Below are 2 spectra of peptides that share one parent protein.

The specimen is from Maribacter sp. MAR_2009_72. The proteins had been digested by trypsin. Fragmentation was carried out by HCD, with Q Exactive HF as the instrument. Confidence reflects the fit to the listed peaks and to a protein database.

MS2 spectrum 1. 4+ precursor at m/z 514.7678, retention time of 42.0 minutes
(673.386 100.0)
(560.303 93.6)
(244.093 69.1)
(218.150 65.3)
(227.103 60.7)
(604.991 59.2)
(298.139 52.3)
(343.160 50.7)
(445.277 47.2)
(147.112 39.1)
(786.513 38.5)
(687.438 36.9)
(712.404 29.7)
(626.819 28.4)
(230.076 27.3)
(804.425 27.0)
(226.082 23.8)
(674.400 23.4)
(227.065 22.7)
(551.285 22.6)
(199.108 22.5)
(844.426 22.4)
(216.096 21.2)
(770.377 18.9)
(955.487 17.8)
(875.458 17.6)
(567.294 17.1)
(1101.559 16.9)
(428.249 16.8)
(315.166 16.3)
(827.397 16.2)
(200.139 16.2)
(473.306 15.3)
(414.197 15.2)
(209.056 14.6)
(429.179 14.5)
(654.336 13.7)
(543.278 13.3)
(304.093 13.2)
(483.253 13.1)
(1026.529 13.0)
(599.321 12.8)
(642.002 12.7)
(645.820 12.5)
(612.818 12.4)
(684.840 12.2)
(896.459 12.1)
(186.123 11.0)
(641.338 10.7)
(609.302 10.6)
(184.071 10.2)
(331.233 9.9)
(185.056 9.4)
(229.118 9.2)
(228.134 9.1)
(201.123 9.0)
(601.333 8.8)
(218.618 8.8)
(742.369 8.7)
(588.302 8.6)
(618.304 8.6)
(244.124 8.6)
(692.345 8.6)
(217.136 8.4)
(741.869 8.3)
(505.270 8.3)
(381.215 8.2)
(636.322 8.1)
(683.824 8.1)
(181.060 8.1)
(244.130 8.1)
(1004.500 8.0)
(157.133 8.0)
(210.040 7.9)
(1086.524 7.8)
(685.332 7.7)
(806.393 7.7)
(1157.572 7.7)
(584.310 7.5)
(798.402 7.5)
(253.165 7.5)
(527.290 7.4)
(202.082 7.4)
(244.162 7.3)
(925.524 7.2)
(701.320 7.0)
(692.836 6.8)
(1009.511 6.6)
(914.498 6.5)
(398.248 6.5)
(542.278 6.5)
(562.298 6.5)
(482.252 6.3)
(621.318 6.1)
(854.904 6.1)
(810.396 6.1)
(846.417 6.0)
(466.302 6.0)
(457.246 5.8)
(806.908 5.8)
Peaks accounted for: y1 +K 147.112, y2 +A 218.150, y3 +I 331.233, y4 +N 445.277, y5 +D 560.303, y6 +L 673.386, y7 +M 804.425, y8 +A 875.458, y9 +E 1004.500, y10 +P 1101.559, y10²⁺ 551.285, y15³⁺ 567.294, y16³⁺ +L 604.991, b2 +DQ 244.093, b5 +LRQ 641.338, b6 +E 770.377, b7 +G 827.397, b7²⁺ 414.197, b8 +K 955.487, b11²⁺ +PEA 626.819, b12²⁺ +M 692.345, b14²⁺ +LD 806.393, y2-H2O 200.139, y2-NH3 201.123, y4-NH3 428.249, y5-NH3 543.278, y10-H2O²⁺ 542.278, b2-H2O 226.082, b2-NH3 227.065, b11-NH3²⁺ 618.304, b12-NH3²⁺ 683.824, b15-NH3²⁺ 854.904, a2 216.096, int. GK 186.123, int. PE-CO 199.108, int. DN-CO 202.082, int. PE 227.103, int. NI 228.134, int. LD 229.118, int. DN 230.076, int. PEA 298.139, int. EGK 315.166, int. LDN 343.160, int. QLR 398.248, int. PEAM 429.179, int. LRQE 527.290
Top hit: DQLRQEGKPEAMLDNIAK (prob. 0.99)

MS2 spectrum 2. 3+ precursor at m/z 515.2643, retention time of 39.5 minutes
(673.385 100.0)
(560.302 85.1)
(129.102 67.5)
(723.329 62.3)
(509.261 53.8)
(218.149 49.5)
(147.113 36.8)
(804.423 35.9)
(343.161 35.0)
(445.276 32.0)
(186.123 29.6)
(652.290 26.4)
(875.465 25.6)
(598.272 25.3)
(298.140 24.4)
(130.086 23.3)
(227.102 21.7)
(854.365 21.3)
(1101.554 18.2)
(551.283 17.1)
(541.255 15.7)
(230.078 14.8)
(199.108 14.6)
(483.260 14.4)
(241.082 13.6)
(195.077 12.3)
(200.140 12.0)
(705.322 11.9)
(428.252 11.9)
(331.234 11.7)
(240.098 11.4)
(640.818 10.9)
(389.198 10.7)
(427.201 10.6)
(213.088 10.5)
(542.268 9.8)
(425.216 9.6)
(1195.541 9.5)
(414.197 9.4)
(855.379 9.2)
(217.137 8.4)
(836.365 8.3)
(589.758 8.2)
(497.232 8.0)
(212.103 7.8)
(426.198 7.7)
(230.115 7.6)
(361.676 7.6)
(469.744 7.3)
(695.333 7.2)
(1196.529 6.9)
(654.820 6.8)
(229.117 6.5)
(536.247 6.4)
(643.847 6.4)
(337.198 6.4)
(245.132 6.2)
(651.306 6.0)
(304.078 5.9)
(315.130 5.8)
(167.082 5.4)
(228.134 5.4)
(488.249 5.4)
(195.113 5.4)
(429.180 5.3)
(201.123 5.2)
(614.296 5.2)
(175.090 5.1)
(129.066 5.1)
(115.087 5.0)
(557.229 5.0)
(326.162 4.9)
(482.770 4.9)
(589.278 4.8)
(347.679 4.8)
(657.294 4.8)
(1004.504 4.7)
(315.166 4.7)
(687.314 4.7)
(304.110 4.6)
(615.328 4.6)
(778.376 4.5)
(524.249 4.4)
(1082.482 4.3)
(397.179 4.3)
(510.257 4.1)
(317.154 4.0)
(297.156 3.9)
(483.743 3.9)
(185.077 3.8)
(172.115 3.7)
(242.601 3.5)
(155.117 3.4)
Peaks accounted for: y1 +K 147.113, y2 +A 218.149, y3 +I 331.234, y4 +N 445.276, y5 +D 560.302, y6 +L 673.385, y6²⁺ 337.198, y7 +M 804.423, y8 +A 875.465, y9 +E 1004.504, y10 +P 1101.554, y10²⁺ 551.283, y11²⁺ +K 615.328, y12²⁺ +G 643.847, b3 +QEG 315.130, y1-H2O 129.102, y1-NH3 130.086, y2-H2O 200.140, y2-NH3 201.123, y4-NH3 428.252, b2-H2O 240.098, b2-NH3 241.082, b4-H2O 425.216, b4-NH3 426.198, b6-H2O 651.306, b6-NH3 652.290, b7-NH3 723.329, b7-H2O²⁺ 361.676, b8-NH3 854.365, b8-H2O²⁺ 427.201, b9-H2O²⁺ 483.743, b10-NH3 1082.482, b10-H2O²⁺ 541.255, b11-H2O 1195.541, b11-NH3 1196.529, b11-H2O²⁺ 598.272, b12-H2O²⁺ 654.820, a2 230.115, precursor-H2O³⁺ 509.261, int. GK 186.123, int. PE-CO 199.108, int. ML-CO 217.137, int. PE 227.102, int. NI 228.134, int. LD 229.117, int. DN 230.078, int. ML 245.132, int. EGK-H2O 297.156, int. PEA 298.140, int. EGK 315.166, int. LDN 343.161, int. DNIA 414.197, int. PEAM 429.180, int. PEAMLD 657.294
Top hit: QEGKPEAMLDNIAK (prob. 0.99)

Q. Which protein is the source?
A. Elongation factor Ts (tsf, A0A223V2B5, Maribacter cobaltidurans).

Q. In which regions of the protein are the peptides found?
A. DQLRQEGKPEAMLDNIAK (210-227), QEGKPEAMLDNIAK (214-227).

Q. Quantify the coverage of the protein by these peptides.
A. 7% coverage, from 18 of 274 residues.